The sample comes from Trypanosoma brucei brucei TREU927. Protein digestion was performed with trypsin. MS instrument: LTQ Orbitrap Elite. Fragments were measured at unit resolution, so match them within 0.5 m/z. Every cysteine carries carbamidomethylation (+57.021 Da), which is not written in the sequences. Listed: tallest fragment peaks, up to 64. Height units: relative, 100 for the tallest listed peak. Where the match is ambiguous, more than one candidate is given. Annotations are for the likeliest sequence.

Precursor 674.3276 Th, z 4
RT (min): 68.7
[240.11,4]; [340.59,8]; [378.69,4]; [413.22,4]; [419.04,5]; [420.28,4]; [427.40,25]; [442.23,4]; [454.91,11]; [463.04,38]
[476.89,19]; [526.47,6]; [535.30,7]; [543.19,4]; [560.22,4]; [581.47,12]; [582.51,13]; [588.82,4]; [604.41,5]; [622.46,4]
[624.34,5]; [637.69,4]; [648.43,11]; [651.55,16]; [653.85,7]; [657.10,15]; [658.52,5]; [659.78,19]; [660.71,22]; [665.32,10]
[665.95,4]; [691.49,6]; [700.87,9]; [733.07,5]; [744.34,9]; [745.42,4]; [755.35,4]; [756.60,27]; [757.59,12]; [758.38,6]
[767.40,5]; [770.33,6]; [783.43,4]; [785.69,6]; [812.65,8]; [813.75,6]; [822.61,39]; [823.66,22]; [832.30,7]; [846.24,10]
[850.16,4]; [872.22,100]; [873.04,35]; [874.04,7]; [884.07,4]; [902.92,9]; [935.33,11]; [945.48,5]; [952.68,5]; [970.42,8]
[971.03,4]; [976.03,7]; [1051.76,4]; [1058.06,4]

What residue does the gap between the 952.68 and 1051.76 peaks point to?
It works out to 99.08, which fits valine (V) (residue mass 99.07).

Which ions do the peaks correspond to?
mz,ion
581.47,y5
744.34,y6
822.61,y13^2+
872.22,y14^2+
970.42,y16^2+
756.60,b7
427.40,b8^2+
952.68,b9
476.89,b9^2+
1051.76,b10
648.43,b12^2+
846.24,b15^2+
902.92,b16^2+
745.42,y6 iso1
757.59,b7 iso1

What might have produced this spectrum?
  AAIRDDNPVVMLEHELM(ox)YGETFK (prob. 90%)
  AAIRDDNPVVM(ox)LEHELMYGETFK (prob. 5%)
These differ only in where the modification sits.

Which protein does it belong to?
Pyruvate dehydrogenase E1 component subunit beta (Tb03.30P12.440, Q57ZD2), residues 179 to 201.

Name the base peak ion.
m/z 872.22 is due to y14^2+, that is, the last 14 residues (VMLEHELMYGETFK), charge 2+.

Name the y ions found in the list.
y5, y6, y13, y14 and y16.

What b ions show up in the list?
b7, b8, b9, b10, b12, b15 and b16.